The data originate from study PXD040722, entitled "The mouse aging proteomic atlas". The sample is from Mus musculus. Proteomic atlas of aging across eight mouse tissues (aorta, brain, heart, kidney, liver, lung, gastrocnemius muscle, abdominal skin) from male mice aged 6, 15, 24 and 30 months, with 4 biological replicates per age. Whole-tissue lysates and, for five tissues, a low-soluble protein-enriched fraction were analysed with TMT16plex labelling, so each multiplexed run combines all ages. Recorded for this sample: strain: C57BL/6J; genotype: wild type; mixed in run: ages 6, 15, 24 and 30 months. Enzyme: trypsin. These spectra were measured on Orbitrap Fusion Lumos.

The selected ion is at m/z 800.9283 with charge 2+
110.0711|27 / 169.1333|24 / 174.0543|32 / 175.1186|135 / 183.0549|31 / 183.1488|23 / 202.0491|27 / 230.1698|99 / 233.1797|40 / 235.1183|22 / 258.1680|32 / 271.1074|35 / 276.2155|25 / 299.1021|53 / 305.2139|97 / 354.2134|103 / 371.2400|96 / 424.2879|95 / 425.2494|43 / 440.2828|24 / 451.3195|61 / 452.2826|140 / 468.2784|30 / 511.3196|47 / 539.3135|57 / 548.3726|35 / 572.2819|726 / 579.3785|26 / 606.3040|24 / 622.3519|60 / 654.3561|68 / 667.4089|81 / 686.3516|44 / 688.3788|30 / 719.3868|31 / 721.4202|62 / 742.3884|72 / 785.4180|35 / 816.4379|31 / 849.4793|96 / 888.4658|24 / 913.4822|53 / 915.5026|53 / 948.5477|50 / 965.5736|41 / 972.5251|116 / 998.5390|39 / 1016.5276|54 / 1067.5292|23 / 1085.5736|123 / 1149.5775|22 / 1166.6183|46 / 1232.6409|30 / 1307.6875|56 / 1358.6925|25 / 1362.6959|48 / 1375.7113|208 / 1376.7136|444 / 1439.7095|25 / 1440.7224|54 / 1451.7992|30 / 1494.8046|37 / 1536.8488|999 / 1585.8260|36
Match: (+304.21)-FSM(+15.99)VQVW(+31.99)PVR, probability 90%
Modifications: a TMTpro tag on the N-terminus, oxidation on M3 and dioxidation on W7 | Molecular formula: C67[13C]7H114N16[15N]2O19S | Calculated mass: 1599.8404 Da | Matched intensity: 41% | Backbone bonds with an ion: 7 of 9 | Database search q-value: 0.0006 | Protein's organism: Mus musculus | Neutral mass: 1599.842 Da
Labelled peaks: y(1) at 175.1186, intact tag at 305.2139, y(3)-17 at 354.2134, y(3) at 371.2400, a(1) at 424.2879, b(1) at 452.2826, a(2) at 511.3196, b(2) at 539.3135, y(4)-17 at 572.2819, b(3)-64 at 622.3519, b(3) at 686.3516, y(5) at 688.3788, b(4)-64 at 721.4202, b(4) at 785.4180, y(6) at 816.4379, b(5)-64 at 849.4793, b(5) at 913.4822, y(7) at 915.5026, b(6)-64 at 948.5477, y(8)-64 at 998.5390, y(9)-64 at 1085.5736, y(9) at 1149.5775, b(7)-64 at 1166.6183